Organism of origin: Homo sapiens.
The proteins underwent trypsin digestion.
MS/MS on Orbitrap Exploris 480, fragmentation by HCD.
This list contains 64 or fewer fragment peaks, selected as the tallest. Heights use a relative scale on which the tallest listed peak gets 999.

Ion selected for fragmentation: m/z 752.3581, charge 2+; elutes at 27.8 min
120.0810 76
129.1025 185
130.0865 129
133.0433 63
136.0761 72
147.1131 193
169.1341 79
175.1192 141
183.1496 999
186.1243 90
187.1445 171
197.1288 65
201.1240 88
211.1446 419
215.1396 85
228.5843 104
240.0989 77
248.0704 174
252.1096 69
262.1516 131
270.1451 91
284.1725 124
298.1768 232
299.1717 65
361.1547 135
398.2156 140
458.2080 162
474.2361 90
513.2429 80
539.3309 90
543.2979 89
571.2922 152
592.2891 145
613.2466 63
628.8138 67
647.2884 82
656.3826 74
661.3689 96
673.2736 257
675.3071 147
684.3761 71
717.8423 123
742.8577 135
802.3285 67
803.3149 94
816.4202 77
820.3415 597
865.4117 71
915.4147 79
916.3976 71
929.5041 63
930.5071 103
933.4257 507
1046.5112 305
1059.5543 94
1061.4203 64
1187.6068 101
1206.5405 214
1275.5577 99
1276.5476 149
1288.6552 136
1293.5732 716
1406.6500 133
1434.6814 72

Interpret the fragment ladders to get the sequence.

The precursor at m/z 752.3581, charge 2+, has a neutral mass of 1502.702 Da.

y series, C-terminal residue first, counted from water plus a proton (19.018):
y1 147.1131: +128.0953 = K
y2 284.1725: +137.0594 = H
y3 398.2156: +114.0431 = N
y4 513.2429: +115.0273 = D
y5 673.2736: +160.0307 = C(+57.02)
y6 820.3415: +147.0679 = F
y7 933.4257: +113.0842 = L/I
y8 1046.5112: +113.0855 = L/I
y9 1206.5405: +160.0293 = C(+57.02)
y10 1293.5732: +87.0327 = S
y11 1406.6500: +113.0768 = L/I
What is left from the last y ion to MH+: 97.06 = P

b ions in order from the N-terminus, measured from a proton (1.007):
b2 211.1446: +210.1373 = a gap, perhaps L/I + P
b3 298.1768: +87.0322 = S
b4 458.2080: +160.0312 = C(+57.02)
b5 571.2922: +113.0842 = L/I
b6 684.3761: +113.0839 = L/I

Assigned peptide PLSC[+57.0215]LLFC[+57.0215]DNHK, theoretical mass 1502.701 Da. These steps cannot tell L from I.

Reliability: very strong, 99%
Annotation:
- imm F, 120.0810
- y1-H2O, 129.1025
- y1-NH3, 130.0865
- imm C(cam), 133.0433
- y1, 147.1131
- a2, 183.1496
- int. LS, 201.1240
- b2, 211.1446
- int. SC[+57.0215], 248.0704
- int. NH, 252.1096
- y2, 284.1725
- b3, 298.1768
- int. LSC[+57.0215], 361.1547
- y3, 398.2156
- b4, 458.2080
- int. LSC[+57.0215]L, 474.2361
- y4, 513.2429
- a5, 543.2979
- b5, 571.2922
- y10^2+, 647.2884
- a6, 656.3826
- y5, 673.2736
- b6, 684.3761
- y6-H2O, 802.3285
- y6-NH3, 803.3149
- y6, 820.3415
- y7-H2O, 915.4147
- y7-NH3, 916.3976
- y7, 933.4257
- y8, 1046.5112
- y9, 1206.5405
- y10-H2O, 1275.5577
- y10-NH3, 1276.5476
- y10, 1293.5732
- y11, 1406.6500